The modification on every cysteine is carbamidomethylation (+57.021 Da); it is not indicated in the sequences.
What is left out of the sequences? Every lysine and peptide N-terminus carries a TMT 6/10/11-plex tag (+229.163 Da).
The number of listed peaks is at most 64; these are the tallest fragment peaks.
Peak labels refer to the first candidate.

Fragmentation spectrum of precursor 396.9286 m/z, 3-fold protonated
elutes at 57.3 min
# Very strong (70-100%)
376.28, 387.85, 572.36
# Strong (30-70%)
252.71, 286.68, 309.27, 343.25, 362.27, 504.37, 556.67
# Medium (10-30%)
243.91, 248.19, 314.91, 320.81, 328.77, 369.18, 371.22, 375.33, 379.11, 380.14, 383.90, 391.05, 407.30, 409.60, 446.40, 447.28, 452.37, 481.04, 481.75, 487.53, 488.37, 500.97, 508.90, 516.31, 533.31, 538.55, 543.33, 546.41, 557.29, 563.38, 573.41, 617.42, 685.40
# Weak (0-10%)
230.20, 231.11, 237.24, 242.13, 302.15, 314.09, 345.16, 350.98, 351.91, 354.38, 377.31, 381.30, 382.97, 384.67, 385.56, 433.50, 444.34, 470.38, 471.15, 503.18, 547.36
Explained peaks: 376.28 y1, 572.36 b3, 504.37 y3, 343.25 b4 2+, 309.27 y4 2+, 252.71 y3 2+, 685.40 b4, 573.41 b3 isotope, 617.42 y4, 407.30 b6 2+ or y6-H2O 2+, 447.28 y2, 377.31 y1 isotope
Peptide: QTLLGAK
Estimated confidence: 70%
Other possibilities: AAVTIQK 15%; other 15%
Different peptides fit this precursor.
Observed mass: 1187.764 Da

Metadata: The sample was taken from Homo sapiens. Sample details: fraction: 17. Peptides were produced with trypsin as the protease. Data were collected with CID fragmentation on Orbitrap Fusion Lumos. MS2 resolution: low (0.5 m/z tolerance).